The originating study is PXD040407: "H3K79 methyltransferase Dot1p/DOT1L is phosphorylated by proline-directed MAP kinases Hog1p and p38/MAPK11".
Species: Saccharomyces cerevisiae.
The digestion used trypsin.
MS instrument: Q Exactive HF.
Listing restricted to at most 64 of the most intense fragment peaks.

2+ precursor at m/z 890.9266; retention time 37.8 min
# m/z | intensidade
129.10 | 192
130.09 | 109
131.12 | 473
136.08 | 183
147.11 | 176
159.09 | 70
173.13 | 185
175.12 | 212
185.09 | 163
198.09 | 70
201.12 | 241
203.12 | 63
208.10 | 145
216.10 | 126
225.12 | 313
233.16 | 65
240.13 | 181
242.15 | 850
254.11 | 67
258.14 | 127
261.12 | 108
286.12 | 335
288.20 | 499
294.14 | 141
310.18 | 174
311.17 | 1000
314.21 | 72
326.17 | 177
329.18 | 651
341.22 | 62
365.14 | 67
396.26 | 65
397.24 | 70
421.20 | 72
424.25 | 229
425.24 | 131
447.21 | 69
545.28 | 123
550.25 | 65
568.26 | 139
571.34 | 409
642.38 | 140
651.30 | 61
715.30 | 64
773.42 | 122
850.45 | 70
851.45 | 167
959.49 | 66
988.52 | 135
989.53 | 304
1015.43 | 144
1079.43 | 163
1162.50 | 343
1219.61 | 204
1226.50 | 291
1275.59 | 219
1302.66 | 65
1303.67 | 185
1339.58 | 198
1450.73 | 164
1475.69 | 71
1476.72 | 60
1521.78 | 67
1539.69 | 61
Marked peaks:
- y1, 147.11
- y2, 310.18
- y4, 568.26
- y5, 715.30
- y8, 1079.43
- y9, 1226.50
- y10, 1339.58
- y12, 1539.69
- b2, 242.15
- b3, 329.18
- y1-H2O, 129.10
- y1-NH3, 130.09
- y3-H2O, 421.20
- y4-H2O, 550.25
- y5-CH4SO, 651.30
- y8-CH4SO, 1015.43
- y9-CH4SO, 1162.50
- y10-CH4SO, 1275.59
- b2-NH3, 225.12
- b3-H2O, 311.17
- b4-H2O, 424.25
- b4-NH3, 425.24
- int(SI-CO), 173.13
- int(QS-H2O), 198.09
- int(SI), 201.12
- int(QS), 216.10
- int(SIL), 314.21
- int(SNY), 365.14
- imm. Y, 136.08
Top hit: LQSILFSNYM[Oxidation]EEYK (confidence 0.99)
Formula: C81H121N17O26S
Theoretical neutral mass: 1779.8389 Da
Matched intensity: 55%
Bonds covered: 9 of 13
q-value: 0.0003
Species: Saccharomyces cerevisiae
Order not fixed by the main ion series: L1-Q2, S7-Y9